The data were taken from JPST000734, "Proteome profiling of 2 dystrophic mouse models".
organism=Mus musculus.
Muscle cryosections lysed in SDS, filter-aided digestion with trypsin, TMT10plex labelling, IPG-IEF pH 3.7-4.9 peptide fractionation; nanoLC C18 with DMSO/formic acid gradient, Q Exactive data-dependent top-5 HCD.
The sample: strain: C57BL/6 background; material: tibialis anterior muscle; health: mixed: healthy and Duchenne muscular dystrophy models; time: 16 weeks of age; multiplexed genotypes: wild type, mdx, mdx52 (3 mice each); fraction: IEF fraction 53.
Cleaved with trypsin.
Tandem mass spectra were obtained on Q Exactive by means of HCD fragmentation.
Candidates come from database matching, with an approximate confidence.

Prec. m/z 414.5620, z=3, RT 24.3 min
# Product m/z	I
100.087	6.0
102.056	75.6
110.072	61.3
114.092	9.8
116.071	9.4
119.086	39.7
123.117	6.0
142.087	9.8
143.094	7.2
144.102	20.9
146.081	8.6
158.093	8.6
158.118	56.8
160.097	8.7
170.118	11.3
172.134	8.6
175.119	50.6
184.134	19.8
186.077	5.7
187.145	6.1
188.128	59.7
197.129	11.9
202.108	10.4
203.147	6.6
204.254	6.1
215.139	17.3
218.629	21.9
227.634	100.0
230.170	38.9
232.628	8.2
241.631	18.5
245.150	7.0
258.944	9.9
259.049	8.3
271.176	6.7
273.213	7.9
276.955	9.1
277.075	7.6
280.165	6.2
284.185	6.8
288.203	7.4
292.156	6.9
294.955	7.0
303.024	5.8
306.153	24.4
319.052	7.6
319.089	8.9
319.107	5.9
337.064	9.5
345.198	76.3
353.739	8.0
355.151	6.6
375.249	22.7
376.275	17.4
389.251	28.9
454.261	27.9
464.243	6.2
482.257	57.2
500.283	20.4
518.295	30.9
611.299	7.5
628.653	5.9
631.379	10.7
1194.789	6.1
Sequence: (tmt)-DHELETLR, 99%
Mods: a TMT 6/10/11-plex tag on the N-terminus; Formula: C50[13C]4H89N14[15N]O18; Calculated monoisotopic mass: 1240.6615 Da; Precursor mass error: +2.2 ppm; Cleavages seen: 7 of 7; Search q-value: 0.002; Source protein: Centrosome-associated protein CEP250 (Cep250, Q60952); Protein's organism: Mus musculus; Order not fixed by the main ion series: none
Peak annotations: [(345.198, "b1"), (102.056, "Imm-E"), (110.072, "Imm-H"), (482.257, "b2"), (175.119, "y1"), (230.170, "cleaved tag"), (518.295, "y4"), (389.251, "y3"), (454.261, "a2"), (306.153, "b3++"), (500.283, "y4-H2O"), (241.631, "b2++"), (631.379, "y5"), (158.093, "y1-NH3"), (232.628, "b2-H2O++"), (611.299, "b3"), (288.203, "y2"), (271.176, "y2-NH3"), (464.243, "b2-H2O")]